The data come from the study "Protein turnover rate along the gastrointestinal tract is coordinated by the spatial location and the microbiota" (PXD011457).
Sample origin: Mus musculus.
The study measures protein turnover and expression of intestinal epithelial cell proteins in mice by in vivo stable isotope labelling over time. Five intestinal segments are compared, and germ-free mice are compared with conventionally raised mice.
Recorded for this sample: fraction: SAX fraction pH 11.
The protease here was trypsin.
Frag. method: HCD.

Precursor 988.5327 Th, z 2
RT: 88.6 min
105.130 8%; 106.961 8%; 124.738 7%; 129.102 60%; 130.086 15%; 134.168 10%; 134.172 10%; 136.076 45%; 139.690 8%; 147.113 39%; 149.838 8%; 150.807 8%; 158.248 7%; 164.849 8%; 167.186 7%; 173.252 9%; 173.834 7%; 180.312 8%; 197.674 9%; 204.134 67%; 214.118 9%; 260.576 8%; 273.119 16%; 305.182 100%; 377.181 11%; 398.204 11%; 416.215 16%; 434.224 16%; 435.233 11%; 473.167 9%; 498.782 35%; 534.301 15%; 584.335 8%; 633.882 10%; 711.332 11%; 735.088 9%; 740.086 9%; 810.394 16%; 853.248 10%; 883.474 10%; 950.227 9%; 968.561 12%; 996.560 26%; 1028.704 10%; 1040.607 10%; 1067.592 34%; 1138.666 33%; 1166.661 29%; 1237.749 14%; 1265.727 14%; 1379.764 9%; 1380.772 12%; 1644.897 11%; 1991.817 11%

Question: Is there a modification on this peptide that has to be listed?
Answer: The answer is no.

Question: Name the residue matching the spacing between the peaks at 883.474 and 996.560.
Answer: The match is leucine or isoleucine (L/I): gap 113.086, residue mass 113.084.

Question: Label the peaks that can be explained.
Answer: 147.113 -> y1 +K, 204.134 -> y2 +G, 305.182 -> y3 +T, 434.224 -> y4 +E, 711.332 -> y6 +NY, 810.394 -> y7 +V, 273.119 -> b3 +TGN, 883.474 -> b9, 996.560 -> b10 +I, 498.782 -> b10(2+), 1067.592 -> b11 +A, 534.301 -> b11(2+), 1166.661 -> b12 +V, 1265.727 -> b13 +V, 1379.764 -> b14 +N, 129.102 -> y1-18, 130.086 -> y1-17, 416.215 -> y4-18, 968.561 -> a10, 1138.666 -> a12, 214.118 -> int. NV, 377.181 -> int. VNY, 136.076 -> immonium Y, 1380.772 -> b14 13C

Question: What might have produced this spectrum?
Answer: TGNVARGINIAVVNYETGK [99%]